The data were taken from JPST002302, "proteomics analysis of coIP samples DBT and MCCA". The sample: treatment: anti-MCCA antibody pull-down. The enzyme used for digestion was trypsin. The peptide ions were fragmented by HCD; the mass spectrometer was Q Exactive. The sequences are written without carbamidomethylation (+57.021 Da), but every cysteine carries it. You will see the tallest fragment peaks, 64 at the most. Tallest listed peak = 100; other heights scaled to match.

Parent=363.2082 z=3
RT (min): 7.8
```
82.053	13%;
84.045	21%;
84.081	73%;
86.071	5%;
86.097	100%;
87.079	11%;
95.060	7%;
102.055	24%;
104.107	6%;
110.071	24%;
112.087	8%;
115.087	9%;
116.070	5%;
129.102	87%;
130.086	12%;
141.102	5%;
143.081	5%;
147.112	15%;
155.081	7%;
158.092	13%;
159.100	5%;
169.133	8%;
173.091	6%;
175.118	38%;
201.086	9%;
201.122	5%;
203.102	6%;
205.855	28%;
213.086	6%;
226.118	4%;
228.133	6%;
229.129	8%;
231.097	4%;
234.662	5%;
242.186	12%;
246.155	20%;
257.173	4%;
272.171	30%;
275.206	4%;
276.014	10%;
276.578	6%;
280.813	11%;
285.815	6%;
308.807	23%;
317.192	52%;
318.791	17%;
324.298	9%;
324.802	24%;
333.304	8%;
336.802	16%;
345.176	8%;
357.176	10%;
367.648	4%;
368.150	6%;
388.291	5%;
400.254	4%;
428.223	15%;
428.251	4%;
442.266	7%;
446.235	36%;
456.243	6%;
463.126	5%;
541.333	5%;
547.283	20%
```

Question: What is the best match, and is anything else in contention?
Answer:
* LKAEVTEAAR, very high, 98%

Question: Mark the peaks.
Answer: immonium L/I 86.097; immonium K-NH3 84.081; y3 317.192; y1 175.118; y4 446.235; immonium E 102.055; immonium E-H2O 84.045; y2 246.155; y5 547.283; y4-H2O 428.223; y1-NH3 158.092; b2 242.186; immonium R-NH3 112.087; y2-NH3 229.129; b4 442.266; y3^2+ 159.100; b5 541.333; int. KAEV 428.251

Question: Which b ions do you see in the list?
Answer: b2, b4 and b5.

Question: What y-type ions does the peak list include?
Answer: y1, y2, y3, y4 and y5.

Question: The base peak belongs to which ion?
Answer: The ion immonium L/I accounts for m/z 86.097: the immonium ion of leucine or isoleucine.